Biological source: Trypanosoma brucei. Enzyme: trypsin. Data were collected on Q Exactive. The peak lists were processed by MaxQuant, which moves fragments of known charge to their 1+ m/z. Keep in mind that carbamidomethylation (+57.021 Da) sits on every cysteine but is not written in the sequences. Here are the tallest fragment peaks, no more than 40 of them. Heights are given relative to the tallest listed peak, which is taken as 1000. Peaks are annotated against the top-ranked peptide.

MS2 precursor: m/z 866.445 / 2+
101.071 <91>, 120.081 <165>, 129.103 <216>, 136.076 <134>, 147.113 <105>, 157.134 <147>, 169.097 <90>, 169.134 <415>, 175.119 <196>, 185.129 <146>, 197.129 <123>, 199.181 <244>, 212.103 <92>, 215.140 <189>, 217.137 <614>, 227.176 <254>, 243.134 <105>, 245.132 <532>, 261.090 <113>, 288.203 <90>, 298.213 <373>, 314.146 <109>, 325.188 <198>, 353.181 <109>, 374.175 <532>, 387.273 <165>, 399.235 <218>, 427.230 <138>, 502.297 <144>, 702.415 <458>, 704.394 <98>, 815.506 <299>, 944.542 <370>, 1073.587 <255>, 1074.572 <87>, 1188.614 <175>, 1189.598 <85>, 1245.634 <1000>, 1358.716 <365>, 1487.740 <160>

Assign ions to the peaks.
175.119: y(1)+
288.203: y(2)+
387.273: y(3)+
502.297: y(4)+
702.415: y(6)+
815.506: y(7)+
944.542: y(8)+
1073.587: y(9)+
1188.614: y(10)+
1245.634: y(11)+
1358.716: y(12)+
245.132: b(2)+
374.175: b(3)+
217.137: a(2)+
215.140: int. EL-CO
243.134: int. EL
261.090: int. ME

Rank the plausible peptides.
LMELGDEELSIDVLR
Match confidence: very strong